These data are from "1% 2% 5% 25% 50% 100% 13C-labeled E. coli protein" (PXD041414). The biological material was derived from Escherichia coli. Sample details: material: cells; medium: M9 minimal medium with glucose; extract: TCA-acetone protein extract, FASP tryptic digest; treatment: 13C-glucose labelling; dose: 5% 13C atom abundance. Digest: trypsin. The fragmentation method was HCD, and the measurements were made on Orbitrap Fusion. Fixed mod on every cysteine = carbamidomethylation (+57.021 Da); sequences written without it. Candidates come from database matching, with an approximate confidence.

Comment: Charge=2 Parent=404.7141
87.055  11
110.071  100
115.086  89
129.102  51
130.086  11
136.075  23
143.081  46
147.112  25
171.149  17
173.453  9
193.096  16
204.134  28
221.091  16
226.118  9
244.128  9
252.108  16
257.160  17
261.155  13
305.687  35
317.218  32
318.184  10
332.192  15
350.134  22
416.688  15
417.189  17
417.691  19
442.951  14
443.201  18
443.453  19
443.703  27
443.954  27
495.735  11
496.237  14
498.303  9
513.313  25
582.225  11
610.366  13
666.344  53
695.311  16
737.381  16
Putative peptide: AAGYELGK (confidence 0.99)
Modifications: none | Formula: C36H57N9O12 | Monoisotopic mass: 807.4127 Da | Explained intensity: 42% | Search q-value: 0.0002 | Protein: Enolase (eno, P0A6Q1) | Organism: Escherichia coli | Residues whose order the peaks leave open: G3-E5
Peak labels: 147.112 y1; 204.134 y2; 317.218 y3; 666.344 y6; 737.381 y7; 143.081 b2; 129.102 y1-H2O; 130.086 y1-NH3; 115.086 a2; 350.134 int(GYE); 136.075 Y immonium